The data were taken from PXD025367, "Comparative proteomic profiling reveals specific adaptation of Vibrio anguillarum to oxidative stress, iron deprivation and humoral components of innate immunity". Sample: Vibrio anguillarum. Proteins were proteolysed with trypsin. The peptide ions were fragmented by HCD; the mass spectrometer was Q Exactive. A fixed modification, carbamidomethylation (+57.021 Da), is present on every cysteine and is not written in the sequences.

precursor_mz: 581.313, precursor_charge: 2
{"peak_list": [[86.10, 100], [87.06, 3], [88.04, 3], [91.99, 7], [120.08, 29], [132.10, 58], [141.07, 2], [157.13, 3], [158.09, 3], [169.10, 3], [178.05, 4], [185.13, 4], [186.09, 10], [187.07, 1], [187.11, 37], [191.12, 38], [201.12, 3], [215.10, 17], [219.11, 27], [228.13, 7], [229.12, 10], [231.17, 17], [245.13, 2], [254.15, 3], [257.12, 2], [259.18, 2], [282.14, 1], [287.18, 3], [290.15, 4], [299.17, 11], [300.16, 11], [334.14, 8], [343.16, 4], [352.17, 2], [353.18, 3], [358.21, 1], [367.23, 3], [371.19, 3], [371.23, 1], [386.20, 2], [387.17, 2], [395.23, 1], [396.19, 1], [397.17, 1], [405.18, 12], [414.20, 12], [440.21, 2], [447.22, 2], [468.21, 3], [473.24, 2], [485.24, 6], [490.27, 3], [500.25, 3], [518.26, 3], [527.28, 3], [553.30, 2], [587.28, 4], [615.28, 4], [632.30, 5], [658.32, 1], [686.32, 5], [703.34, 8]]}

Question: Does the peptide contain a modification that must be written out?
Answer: No.

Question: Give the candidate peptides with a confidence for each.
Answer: AFADLNAIDVL, secure, 99%

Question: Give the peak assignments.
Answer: y1 (132.10); y2 (231.17); b2 (219.11); b3 (290.15); b4 (405.18); b5 (518.26); b6 (632.30); b7 (703.34); b4-H2O (387.17); b5-H2O (500.25); b6-NH3 (615.28); b7-NH3 (686.32); a2 (191.12); a5 (490.27); internal AI-CO (157.13); internal NA-CO (158.09); internal AI (185.13); internal NA (186.09); internal AD (187.07); internal DV-CO (187.11); internal DL-CO (201.12); internal DV (215.10); internal LN (228.13); internal DL (229.12); internal LNA (299.17); internal ADL (300.16); internal FAD (334.14); internal DLN (343.16); internal ADLN (414.20); internal FADL (447.22); Imm-L/I (86.10); Imm-N (87.06); Imm-D (88.04); Imm-F (120.08)

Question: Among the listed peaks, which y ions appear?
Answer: y1 and y2.

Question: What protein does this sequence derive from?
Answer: Fructose-bisphosphate aldolase (fbaA, A0A191W1B9), residues 348 to 358.

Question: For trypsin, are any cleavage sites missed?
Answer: Zero.